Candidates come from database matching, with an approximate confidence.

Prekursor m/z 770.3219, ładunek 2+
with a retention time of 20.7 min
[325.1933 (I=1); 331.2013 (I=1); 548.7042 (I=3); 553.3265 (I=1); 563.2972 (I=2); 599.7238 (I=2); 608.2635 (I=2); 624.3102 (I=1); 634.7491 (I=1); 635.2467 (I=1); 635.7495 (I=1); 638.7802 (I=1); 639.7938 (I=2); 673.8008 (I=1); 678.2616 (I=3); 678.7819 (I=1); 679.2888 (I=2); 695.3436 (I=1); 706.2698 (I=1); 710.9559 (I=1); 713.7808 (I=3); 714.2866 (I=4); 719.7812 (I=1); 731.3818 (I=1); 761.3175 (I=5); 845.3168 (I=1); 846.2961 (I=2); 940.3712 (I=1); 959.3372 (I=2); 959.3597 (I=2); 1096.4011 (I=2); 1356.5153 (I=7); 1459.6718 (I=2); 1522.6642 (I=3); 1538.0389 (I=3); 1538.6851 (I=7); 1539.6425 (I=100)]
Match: IASATHNIY(ph)AY(ph)R
Est. probability: 90%
Modifications: phosphorylation on Y9 and phosphorylation on Y11
Chemical formula: C62H96N18O24P2
Calculated monoisotopic mass: 1538.6320 Da
Explained intensity: 73%
Source protein: Protein IMPACT (IMPACT, Q9P2X3)
Location: 212-223
Protein's organism: Homo sapiens
Neutral mass: 1538.629 Da
Residues the ladder does not order: A4-T5, I8-R12
Assigned peaks:
y7++: 548.7042
b6-H2O: 563.2972
y9++: 634.7491
y9++ iso1: 635.2467
y9++ iso2: 635.7495
y10++: 678.2616
b7: 695.3436
y11++: 713.7808
y11++ iso1: 714.2866
precursor-H2O++: 761.3175
y6: 959.3372
y7: 1096.4011
precursor: 1539.6425

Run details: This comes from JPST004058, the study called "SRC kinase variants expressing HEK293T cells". In terms of species, the sample is from Homo sapiens. Conditions of this sample: strain: HEK293T; material: cell lysate; extract: TiO2 phosphopeptide enrichment. The sample was digested using trypsin.